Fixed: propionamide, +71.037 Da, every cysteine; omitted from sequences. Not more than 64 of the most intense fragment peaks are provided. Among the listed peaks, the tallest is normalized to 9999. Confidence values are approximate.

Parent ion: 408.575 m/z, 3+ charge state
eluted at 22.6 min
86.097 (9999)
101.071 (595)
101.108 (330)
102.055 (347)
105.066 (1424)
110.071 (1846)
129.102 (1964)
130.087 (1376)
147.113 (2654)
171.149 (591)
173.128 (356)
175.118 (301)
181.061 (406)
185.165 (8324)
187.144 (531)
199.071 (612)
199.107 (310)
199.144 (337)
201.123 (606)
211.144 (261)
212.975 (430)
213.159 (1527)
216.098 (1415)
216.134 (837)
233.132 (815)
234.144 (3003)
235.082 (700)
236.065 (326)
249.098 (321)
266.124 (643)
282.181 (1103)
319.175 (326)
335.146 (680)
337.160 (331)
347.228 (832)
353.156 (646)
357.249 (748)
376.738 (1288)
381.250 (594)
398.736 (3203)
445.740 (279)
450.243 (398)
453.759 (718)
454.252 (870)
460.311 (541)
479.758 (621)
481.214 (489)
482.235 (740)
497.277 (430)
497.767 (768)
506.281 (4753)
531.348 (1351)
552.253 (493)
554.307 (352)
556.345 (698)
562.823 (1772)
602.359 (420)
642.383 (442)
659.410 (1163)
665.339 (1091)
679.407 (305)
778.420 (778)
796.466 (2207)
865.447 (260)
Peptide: VISQHQALLSK
Estimated confidence: 99%
Bonds covered: 9 of 10 | Source protein: ATP synthase F(1) complex subunit alpha, mitochondrial (ATP5F1A, P19483) | Species: Bos taurus | Termini: one end was not made by the enzyme | Order not fixed by the main ion series: S3-Q4
Identified fragments: 86.097 imm. L/I, 101.071 imm. Q, 101.108 imm. K, 110.071 imm. H, 129.102 y1-H2O, 130.087 y1-NH3, 147.113 y1, 173.128 int. IS-CO, 185.165 a2, 201.123 int. IS, 213.159 b2, 216.098 int. SQ, 216.134 y2-H2O, 234.144 y2, 266.124 int. QH, 282.181 b3-H2O, 335.146 int. SQH-H2O, 337.160 int. HQA, 347.228 y3, 353.156 int. SQH, 398.736 y7++, 450.243 int. HQAL, 453.759 y8-H2O++, 454.252 y8-NH3++, 460.311 y4, 481.214 int. SQHQ, 497.277 y9-H2O++, 497.767 y9-NH3++, 506.281 y9++, 531.348 y5, 554.307 y10-NH3++, 562.823 y10++, 642.383 y6-NH3, 659.410 y6, 796.466 y7

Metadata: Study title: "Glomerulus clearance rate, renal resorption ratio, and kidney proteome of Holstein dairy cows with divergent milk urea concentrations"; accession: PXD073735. Source organism: Bos taurus. Proteins were cut into peptides with trypsin. The spectra were recorded on Q Exactive HF.